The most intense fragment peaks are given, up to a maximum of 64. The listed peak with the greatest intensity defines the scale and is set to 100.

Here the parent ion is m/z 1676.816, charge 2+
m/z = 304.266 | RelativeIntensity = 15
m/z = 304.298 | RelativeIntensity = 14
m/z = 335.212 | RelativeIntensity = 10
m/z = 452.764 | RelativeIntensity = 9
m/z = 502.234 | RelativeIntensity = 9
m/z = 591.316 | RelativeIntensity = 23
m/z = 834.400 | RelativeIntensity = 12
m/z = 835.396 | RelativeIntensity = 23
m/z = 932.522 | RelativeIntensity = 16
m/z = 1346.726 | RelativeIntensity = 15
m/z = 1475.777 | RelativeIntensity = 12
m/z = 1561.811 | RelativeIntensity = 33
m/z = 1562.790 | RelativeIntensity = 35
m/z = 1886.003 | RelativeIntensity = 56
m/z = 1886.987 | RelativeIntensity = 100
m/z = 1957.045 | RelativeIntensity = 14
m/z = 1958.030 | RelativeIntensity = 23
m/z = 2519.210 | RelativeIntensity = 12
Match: YGLDATNVGDEGGFAPNISGATEALDLLMEAIK (weak)
Peak labels: 502.234 b5-18, 591.316 y5, 834.400 b8, 932.522 y8, 1346.726 y12, 1561.811 y15, 1886.003 y18, 1957.045 y19, 2519.210 y25

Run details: Material from Toxoplasma gondii GT1 was analysed. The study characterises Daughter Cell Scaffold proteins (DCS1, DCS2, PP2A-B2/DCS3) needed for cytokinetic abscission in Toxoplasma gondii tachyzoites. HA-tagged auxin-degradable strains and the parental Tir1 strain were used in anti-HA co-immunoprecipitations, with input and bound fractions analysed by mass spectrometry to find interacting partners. Enzyme: trypsin. The instrument used was Q Exactive.